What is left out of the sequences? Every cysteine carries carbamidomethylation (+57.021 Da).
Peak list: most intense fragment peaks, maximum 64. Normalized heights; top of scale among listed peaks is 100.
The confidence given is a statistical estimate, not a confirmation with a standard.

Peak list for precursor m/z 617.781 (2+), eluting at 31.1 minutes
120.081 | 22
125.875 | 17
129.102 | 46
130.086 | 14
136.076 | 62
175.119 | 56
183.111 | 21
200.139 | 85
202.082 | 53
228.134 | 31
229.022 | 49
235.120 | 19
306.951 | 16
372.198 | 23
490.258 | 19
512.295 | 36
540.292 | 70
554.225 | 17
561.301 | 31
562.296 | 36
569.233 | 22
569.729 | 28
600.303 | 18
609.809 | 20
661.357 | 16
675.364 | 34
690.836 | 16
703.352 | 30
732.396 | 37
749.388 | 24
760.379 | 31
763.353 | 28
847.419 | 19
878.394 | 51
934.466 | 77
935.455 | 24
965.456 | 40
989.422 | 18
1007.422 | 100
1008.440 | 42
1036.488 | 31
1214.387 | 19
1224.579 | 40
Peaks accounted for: 175.119 is y1, 200.139 is a2, 228.134 is b2, 490.258 is y4, 561.301 is y5, 763.353 is y7, 878.394 is y8, 989.422 is y9-H2O, 1007.422 is y9
Possible peptides:
* NLEDSDASVER - 0.99
Share of listed intensity explained: 28%
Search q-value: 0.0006
Protein match: Arf-GAP with Rho-GAP domain, ANK repeat and PH domain-containing protein 2 (ARAP2, Q8WZ64)
Protein positions: 126-136
Taxon: Homo sapiens
Neutral mass: 1233.547 Da

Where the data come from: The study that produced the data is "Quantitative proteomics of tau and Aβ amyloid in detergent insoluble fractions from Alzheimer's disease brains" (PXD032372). This sample is of Homo sapiens origin. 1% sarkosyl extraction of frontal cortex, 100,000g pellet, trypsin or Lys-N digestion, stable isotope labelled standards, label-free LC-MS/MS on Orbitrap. Experimental condition: material: frontal cortex; clinical group: Alzheimer's disease. The digestion used trypsin. MS2 spectra: HCD, acquired on Orbitrap Eclipse.